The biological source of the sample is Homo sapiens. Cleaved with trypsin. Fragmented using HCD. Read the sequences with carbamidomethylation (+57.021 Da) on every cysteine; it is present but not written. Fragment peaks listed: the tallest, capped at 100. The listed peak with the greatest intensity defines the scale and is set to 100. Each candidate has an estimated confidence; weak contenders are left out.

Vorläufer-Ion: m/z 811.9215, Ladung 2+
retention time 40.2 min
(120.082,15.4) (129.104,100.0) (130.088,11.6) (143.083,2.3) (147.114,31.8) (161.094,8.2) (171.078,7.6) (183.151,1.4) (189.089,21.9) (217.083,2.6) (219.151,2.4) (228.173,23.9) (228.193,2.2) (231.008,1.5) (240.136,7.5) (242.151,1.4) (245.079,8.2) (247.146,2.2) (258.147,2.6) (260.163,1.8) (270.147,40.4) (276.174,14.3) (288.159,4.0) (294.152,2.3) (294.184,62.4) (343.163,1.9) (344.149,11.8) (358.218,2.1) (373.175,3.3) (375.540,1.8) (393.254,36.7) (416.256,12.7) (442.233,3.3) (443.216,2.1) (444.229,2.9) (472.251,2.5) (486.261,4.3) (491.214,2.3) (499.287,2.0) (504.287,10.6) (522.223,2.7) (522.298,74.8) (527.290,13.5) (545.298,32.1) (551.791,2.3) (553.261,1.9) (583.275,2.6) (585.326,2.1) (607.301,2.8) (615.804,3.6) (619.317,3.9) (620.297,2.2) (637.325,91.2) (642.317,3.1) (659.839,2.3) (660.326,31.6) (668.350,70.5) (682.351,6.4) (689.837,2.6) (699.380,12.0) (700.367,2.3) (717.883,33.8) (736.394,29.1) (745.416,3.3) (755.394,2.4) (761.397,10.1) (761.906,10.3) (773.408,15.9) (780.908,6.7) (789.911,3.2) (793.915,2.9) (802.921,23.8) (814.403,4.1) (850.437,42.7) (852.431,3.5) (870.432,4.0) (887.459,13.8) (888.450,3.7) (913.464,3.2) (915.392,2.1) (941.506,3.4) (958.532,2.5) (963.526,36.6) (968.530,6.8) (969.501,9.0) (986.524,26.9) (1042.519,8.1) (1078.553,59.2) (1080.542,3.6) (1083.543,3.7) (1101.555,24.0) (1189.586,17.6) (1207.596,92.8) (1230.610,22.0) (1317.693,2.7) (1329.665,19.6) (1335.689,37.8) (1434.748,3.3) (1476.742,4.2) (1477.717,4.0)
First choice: TSVKEDLNVN(deam)EVFK [firm, 99%]
Calculated mass: 1621.8199 Da
Intensity explained: 91%
Source protein: Ras-related protein Rab-23 (RAB23, Q9ULC3)
Taxon: Homo sapiens
Neutral mass: 1621.828 Da
Annotation:
147.11 → y(1)
294.18 → y(2)
393.25 → y(3)
522.30 → y(4)
637.33 → y(5)
736.39 → y(6)
850.44 → y(7)
963.53 → y(8)
1078.55 → y(9)
1207.60 → y(10)
1335.69 → y(11)
668.35 → y(11)^2+
1434.75 → y(12)
717.88 → y(12)^2+
761.40 → y(13)^2+
189.09 → b(2)
288.16 → b(3)
416.26 → b(4)
545.30 → b(5)
660.33 → b(6)
773.41 → b(7)
887.46 → b(8)
444.23 → b(8)^2+
986.52 → b(9)
1101.56 → b(10)
1230.61 → b(11)
615.80 → b(11)^2+
1329.67 → b(12)
1476.74 → b(13)
129.10 → y(1)-H2O
130.09 → y(1)-NH3
276.17 → y(2)-H2O
504.29 → y(4)-H2O
619.32 → y(5)-H2O
620.30 → y(5)-NH3
1189.59 → y(10)-H2O
1317.69 → y(11)-H2O
659.84 → y(11)-NH3^2+
171.08 → b(2)-H2O
270.15 → b(3)-H2O
527.29 → b(5)-H2O
642.32 → b(6)-H2O
755.39 → b(7)-H2O
870.43 → b(8)-NH3
969.50 → b(9)-NH3
1083.54 → b(10)-H2O
161.09 → a(2)
260.16 → a(3)
745.42 → a(7)
958.53 → a(9)
802.92 → p-H2O^2+
217.08 → ED-CO internal
219.15 → VF-CO internal
228.17 → VK internal
240.14 → KE-H2O internal
245.08 → ED internal
247.15 → VF internal
258.15 → KE internal
343.16 → DLN internal
344.15 → VN(deam)E internal
373.18 → KED internal
442.23 → DLNV internal
443.22 → VN(deam)EV internal
486.26 → KEDL internal
120.08 → immonium F